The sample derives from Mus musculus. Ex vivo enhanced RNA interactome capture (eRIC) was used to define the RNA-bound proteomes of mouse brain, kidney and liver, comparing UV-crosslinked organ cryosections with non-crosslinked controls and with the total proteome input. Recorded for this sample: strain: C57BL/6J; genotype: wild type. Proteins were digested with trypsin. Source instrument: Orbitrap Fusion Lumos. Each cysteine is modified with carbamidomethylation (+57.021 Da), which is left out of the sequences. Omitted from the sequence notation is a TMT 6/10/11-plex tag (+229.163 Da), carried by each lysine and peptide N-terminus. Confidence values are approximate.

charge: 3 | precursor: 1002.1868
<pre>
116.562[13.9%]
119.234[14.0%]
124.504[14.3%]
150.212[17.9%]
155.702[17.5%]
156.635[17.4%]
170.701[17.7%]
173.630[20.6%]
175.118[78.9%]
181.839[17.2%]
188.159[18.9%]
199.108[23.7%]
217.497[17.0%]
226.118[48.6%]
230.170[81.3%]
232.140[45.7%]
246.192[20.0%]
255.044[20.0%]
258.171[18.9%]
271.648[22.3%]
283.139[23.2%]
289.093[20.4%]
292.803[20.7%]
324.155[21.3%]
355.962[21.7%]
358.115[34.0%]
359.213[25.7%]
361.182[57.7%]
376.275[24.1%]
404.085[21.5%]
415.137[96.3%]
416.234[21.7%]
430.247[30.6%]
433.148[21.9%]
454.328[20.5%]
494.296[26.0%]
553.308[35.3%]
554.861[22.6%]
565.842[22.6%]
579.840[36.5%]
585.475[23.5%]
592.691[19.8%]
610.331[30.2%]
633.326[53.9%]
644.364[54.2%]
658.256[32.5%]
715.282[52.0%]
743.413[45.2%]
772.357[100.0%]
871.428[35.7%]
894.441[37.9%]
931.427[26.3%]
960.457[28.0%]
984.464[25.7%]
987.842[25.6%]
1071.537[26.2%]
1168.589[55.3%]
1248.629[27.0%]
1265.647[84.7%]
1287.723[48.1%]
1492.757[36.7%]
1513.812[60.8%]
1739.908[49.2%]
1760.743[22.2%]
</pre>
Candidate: EALEKEEPEPEPPTVVPQADEGR [high, 99%]
Elemental formula: C125[13C]8H212N30[15N]2O46
Monoisotopic mass: 3003.5443 Da
Cleavages seen: 13 of 22
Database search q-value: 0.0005
Protein match: Nonsense-mediated mRNA decay factor SMG5 (Smg5, Q6ZPY2)
Location: 425-447
Observed mass: 3003.539 Da
Stretches of unproven order: L3-E6, P8-E9, P10-E11, T14-V15, P17-D20
Identified fragments:
175.118	y1
232.140	y2
361.182	y3
772.357	y7
871.428	y8
1071.537	y10
1168.589	y11
1265.647	y12
633.326	y12++
359.213	b1
430.247	b2
579.840	b6++
1287.723	b7
644.364	b7++
1513.812	b9
1739.908	b11
1248.629	y12-NH3
199.108	internal PT
226.118	internal PQ
324.155	internal PEP
494.296	internal PPTVV
230.170	whole tag